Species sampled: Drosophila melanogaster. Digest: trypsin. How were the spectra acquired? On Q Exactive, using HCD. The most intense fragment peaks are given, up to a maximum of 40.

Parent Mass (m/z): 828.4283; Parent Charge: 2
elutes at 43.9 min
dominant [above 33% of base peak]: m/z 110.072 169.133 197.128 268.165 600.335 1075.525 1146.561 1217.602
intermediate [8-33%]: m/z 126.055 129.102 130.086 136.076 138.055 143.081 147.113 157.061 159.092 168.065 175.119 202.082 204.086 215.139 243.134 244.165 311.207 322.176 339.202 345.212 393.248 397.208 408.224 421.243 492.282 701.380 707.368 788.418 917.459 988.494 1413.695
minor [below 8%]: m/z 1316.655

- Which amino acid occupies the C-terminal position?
  Lysine (K).

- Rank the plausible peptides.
  #1 ELPVAASAESTPASTPK	99%

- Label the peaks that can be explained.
  129.10 y1-H2O | 130.09 y1-NH3 | 143.08 int AA | 147.11 y1 | 169.13 int PV-CO | 197.13 int PV | 215.14 a2 | 243.13 b2 | 244.17 y2 | 268.17 int PVA | 322.18 b3-H2O | 339.20 int PVAA | 345.21 y3 | 421.24 b4-H2O | 492.28 b5-H2O | 600.34 y6 | 701.38 y7 | 707.37 y15++ | 788.42 y8 | 917.46 y9 | 988.49 y10 | 1075.53 y11 | 1146.56 y12 | 1217.60 y13 | 1316.66 y14

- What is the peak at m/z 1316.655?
  What appears at m/z 1316.655 is y14, namely the last 14 residues (VAASAESTPASTPK), charge 1+.

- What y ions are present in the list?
  y1, y2, y3, y6, y7, y8, y9, y10, y11, y12, y13, y14 and y15.